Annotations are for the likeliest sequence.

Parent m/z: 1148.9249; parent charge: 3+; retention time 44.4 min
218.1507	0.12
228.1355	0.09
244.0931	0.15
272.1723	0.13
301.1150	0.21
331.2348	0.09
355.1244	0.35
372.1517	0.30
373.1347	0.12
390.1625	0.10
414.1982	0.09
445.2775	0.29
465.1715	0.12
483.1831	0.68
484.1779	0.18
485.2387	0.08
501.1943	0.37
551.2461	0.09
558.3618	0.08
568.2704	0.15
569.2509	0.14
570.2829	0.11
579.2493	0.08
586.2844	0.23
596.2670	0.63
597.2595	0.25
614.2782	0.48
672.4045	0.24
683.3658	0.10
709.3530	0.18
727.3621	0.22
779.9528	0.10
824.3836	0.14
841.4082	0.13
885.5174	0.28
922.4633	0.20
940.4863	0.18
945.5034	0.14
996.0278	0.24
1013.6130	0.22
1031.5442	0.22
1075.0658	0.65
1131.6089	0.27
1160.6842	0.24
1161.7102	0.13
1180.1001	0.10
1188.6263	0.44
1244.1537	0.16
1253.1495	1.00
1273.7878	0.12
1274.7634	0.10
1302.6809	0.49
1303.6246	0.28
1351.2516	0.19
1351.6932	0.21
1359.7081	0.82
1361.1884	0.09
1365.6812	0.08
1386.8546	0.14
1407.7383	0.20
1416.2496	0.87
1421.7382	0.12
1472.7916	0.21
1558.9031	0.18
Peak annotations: 218.1507 -> y2 +AK; 331.2348 -> y3 +L; 445.2775 -> y4 +N; 558.3618 -> y5 +I; 672.4045 -> y6 +N; 885.5174 -> y8 +NV; 1013.6130 -> y9 +K; 1160.6842 -> y10 +F; 1386.8546 -> y12 +LL; 1558.9031 -> y14 +GD; 779.9528 -> y14 2+; 945.5034 -> y17 2+ +SED; 996.0278 -> y18 2+ +T; 1031.5442 -> y19 2+ +A; 1075.0658 -> y20 2+ +S; 1131.6089 -> y21 2+ +L; 1188.6263 -> y22 2+ +N; 1253.1495 -> y23 2+ +E; 1302.6809 -> y24 2+ +V; 1359.7081 -> y25 2+ +N; 1416.2496 -> y26 2+ +L; 1472.7916 -> y27 2+ +I; 373.1347 -> b4; 501.1943 -> b5 +Q; 614.2782 -> b6 +I; 727.3621 -> b7 +L; 841.4082 -> b8 +N; 940.4863 -> b9 +V; 1180.1001 -> y22-NH3 2+; 1244.1537 -> y23-H2O 2+; 1407.7383 -> y26-NH3 2+; 355.1244 -> b4-H2O; 483.1831 -> b5-H2O; 596.2670 -> b6-H2O; 597.2595 -> b6-NH3; 709.3530 -> b7-H2O; 824.3836 -> b8-NH3; 922.4633 -> b9-H2O; 1365.6812 -> b13-H2O; 586.2844 -> a6; 228.1355 -> internal-LN; 244.0931 -> internal-DQ; 301.1150 -> internal-GDQ; 372.1517 -> internal-AGDQ; 414.1982 -> internal-GDQI
Best candidate: EAGDQILNVENLSATSEDGDLLFKNVNINLAK (near certain)
Modified residues: none
Molecular formula: C148H242N40O54
Monoisotopic mass: 3443.7420 Da
Matched intensity: 84%
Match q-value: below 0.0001
Protein: Probable ATP-binding protein YbiT (Celly_2667, F0R9Y9)
Species: Cellulophaga lytica

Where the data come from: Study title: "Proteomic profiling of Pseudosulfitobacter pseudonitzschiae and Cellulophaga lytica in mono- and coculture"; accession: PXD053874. Organisms in this study: Cellulophaga lytica and Pseudosulfitobacter pseudonitzschiae. Conditions of this sample: material: cells from agar colonies; medium: RMAR agar (1.2% agar). Peptides were generated by digestion with trypsin. Acquisition details: instrument Orbitrap Exploris 480, fragmentation HCD.